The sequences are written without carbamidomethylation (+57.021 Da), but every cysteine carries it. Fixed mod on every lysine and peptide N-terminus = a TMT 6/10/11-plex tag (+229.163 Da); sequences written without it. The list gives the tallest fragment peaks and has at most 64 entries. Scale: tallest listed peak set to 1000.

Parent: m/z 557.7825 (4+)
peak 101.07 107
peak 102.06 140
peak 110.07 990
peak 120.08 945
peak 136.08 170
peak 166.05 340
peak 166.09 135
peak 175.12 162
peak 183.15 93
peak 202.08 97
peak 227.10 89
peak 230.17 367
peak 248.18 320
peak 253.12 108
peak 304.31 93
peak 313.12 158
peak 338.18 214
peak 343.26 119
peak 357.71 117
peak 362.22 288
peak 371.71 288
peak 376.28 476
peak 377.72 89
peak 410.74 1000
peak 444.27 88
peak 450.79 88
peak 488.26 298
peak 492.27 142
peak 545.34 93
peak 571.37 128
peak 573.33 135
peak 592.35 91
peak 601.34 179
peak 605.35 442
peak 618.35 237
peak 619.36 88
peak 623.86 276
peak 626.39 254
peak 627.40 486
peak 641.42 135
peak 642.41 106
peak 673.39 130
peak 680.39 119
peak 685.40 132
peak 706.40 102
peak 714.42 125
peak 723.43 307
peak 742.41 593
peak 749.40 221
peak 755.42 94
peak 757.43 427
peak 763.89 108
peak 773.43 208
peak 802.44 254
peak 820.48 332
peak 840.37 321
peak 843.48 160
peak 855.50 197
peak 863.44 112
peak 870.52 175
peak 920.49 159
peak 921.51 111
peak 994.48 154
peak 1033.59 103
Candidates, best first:
1. EELTAFLHPEEFPHM[Oxidation]R (0.90)
Calculated mass: 2227.0935 Da | Explained intensity: 25% | Bonds covered: 5 of 15 | Measured neutral mass: 2227.101 Da | Order taken from the database: E1-E2, T4-A5, L7-M15
Labelled peaks:
102.06  E immonium
110.07  H immonium
120.08  F immonium
175.12  y1
230.17  intact tag
488.26  b2
492.27  y4-CH4SO
601.34  b3
755.42  b5-H2O
773.43  b5
920.49  b6

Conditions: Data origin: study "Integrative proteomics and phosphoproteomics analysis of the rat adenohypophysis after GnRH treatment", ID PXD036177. In terms of species, the sample is from Rattus norvegicus. The sample: material: adenohypophysis; multiplexed conditions: negative control and GnRH (gonadorelin) treated. Proteins were proteolysed with trypsin. Mass spectrometer: Q Exactive HF. Fragmentation method: HCD.